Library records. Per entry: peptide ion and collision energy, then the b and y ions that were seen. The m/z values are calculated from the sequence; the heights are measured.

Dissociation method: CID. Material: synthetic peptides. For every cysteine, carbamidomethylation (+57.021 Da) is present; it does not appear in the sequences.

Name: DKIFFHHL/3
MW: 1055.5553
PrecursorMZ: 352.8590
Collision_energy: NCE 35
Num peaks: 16
132.102 22 y1
203.614 12 y3 2+
244.129 10 b2
252.644 2 b4 2+
269.161 24 y2
277.148 24 y4 2+
326.179 4 b5 2+
357.213 8 b3
406.220 76 y3
407.224 76 y6 2+
463.238 100 b7 2+
471.271 18 y7 2+
504.282 37 b4
553.288 43 y4
700.357 12 y5
788.409 4 b6

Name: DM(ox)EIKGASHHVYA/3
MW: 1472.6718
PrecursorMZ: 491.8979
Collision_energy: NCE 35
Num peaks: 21
253.118 25 y2
263.070 9 b2
352.187 2 y3
357.172 2 y6 2+
381.179 1 b7 2+
392.112 6 b3
392.690 2 y7 2+
421.201 4 y8 2+
485.249 8 y9 2+
505.196 4 b4
541.791 11 y10 2+
561.753 41 b10 2+
606.312 40 y11 2+
611.288 100 b11 2+
626.305 3 y5
679.830 2 y12 2+
692.819 31 b12 2+
713.337 5 y6
761.350 1 b7
841.395 1 y8
985.441 1 b9

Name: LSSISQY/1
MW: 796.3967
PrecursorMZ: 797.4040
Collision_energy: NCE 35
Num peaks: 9
288.155 4 b3
310.140 18 y2
397.172 54 y3
401.239 14 b4
488.271 17 b5
510.256 16 y4
597.288 38 y5
616.330 100 b6
684.320 7 y6

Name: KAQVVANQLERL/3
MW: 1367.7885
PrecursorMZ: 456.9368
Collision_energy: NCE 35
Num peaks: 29
200.139 3 b2
214.137 1 b4 2+
263.671 11 b5 2+
265.668 12 y4 2+
288.203 19 y2
299.190 10 b6 2+
328.198 9 b3
329.698 9 y5 2+
356.211 18 b7 2+
386.719 22 y6 2+
417.246 100 y3
420.240 97 b8 2+
422.238 17 y7 2+
427.266 27 b4
471.772 7 y8 2+
476.782 36 b9 2+
521.306 7 y9 2+
526.335 46 b5
530.330 94 y4
541.304 12 b10 2+
585.336 6 y10 2+
597.372 28 b6
619.354 24 b11 2+
620.854 4 y11 2+
658.388 10 y5
711.415 12 b7
772.431 3 y6
839.473 15 b8
843.468 3 y7

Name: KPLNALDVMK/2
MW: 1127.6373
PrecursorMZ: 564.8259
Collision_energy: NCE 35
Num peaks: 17
226.155 9 b2
278.153 16 y2
339.239 4 b3
377.222 58 y3
491.773 11 b9 2+
492.249 11 y4
500.778 82 y9 2+
524.319 4 b5
605.333 9 y5
637.403 7 b6
676.370 11 y6
752.430 73 b7
790.413 38 y7
851.499 31 b8
903.497 38 y8
982.539 60 b9
1000.550 100 y9

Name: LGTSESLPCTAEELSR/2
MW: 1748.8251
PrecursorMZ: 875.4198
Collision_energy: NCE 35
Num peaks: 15
375.235 1 y3
488.235 2 b5
504.278 2 y4
575.267 2 b6
633.320 3 y5
688.351 7 b7
704.357 3 y6
790.367 1 y14 2+
805.405 2 y7
818.878 1 y15 2+
965.436 2 y8
1062.488 100 y9
1175.573 7 y10
1262.604 9 y11
1391.647 1 y12

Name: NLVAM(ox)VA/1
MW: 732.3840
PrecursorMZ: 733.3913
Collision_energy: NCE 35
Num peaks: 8
327.203 3 b3
336.159 6 y3
398.240 3 b4
407.196 15 y4
506.264 9 y5
545.275 23 b5
619.348 2 y6
644.344 100 b6

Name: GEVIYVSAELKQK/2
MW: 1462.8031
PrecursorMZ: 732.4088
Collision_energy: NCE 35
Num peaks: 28
275.171 6 y2
286.140 29 b3
399.224 10 b4
402.235 2 y7 2+
403.266 10 y3
451.769 5 y8 2+
516.350 26 y4
533.301 20 y9 2+
562.287 17 b5
589.843 51 y10 2+
595.327 3 b11 2+
639.377 28 y11 2+
645.393 22 y5
659.356 1 b12 2+
661.356 19 b6
703.898 14 y12 2+
716.430 25 y6
748.388 4 b7
803.462 100 y7
819.425 4 b8
902.531 84 y8
948.467 12 b9
1061.551 11 b10
1065.594 96 y9
1178.678 16 y10
1189.646 3 b11
1277.746 2 y11
1317.705 8 b12

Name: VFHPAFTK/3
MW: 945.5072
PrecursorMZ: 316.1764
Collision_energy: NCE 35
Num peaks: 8
276.650 2 b5 2+
282.163 30 y5 2+
350.692 10 y6 2+
384.203 8 b3
395.229 4 y3
400.708 2 b7 2+
424.227 100 y7 2+
563.319 15 y5

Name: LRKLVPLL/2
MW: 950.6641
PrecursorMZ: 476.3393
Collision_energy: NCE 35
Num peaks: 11
245.186 5 y2
342.239 36 y3
354.250 50 b6 2+
398.287 2 b3
410.792 100 b7 2+
419.797 15 y7 2+
441.307 3 y4
511.371 3 b4
610.440 71 b5
707.493 5 b6
820.577 2 b7

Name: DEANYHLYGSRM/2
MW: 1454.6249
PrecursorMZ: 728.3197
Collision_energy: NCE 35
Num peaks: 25
245.077 10 b2
306.159 4 y2
316.114 5 b3
365.643 1 b6 2+
393.191 8 y3
430.157 9 b4
432.213 11 y7 2+
450.213 48 y4
513.745 7 y8 2+
532.228 2 b9 2+
570.766 22 y9 2+
593.220 18 b5
606.285 77 y10 2+
613.276 100 y5
653.794 30 b11 2+
670.806 74 y11 2+
730.279 2 b6
843.363 52 b7
863.419 92 y7
1006.427 34 b8
1026.483 30 y8
1063.448 5 b9
1140.526 12 y9
1150.480 2 b10
1211.563 6 y10

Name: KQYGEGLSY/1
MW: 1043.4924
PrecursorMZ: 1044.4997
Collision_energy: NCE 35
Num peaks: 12
382.197 1 y3
420.224 9 b3
439.219 3 y4
477.246 6 b4
568.261 3 y5
606.288 34 b5
625.283 10 y6
663.310 11 b6
776.394 91 b7
788.346 42 y7
863.426 100 b8
916.405 19 y8

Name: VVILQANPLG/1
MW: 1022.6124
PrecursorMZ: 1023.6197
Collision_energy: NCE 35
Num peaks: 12
312.228 4 b3
400.219 2 y4
425.312 5 b4
471.256 1 y5
553.371 19 b5
599.315 11 y6
624.408 25 b6
712.399 12 y7
738.451 100 b7
825.483 16 y8
835.504 20 b8
948.588 64 b9

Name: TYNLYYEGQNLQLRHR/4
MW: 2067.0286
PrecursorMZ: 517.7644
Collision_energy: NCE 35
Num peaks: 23
175.119 1 y1
237.145 8 y5 3+
265.118 5 b2
355.214 4 y5 2+
374.548 15 y9 3+
379.161 4 b3
411.756 23 y6 2+
417.562 9 y10 3+
468.778 21 y7 2+
471.916 46 y11 3+
492.245 17 b4
526.271 5 y12 3+
532.807 12 y8 2+
561.318 100 y9 2+
601.980 37 y14 3+
625.839 58 y10 2+
655.309 27 b5
656.334 15 y15 3+
707.371 39 y11 2+
709.422 1 y5
788.903 8 y12 2+
818.372 8 b6
947.415 2 b7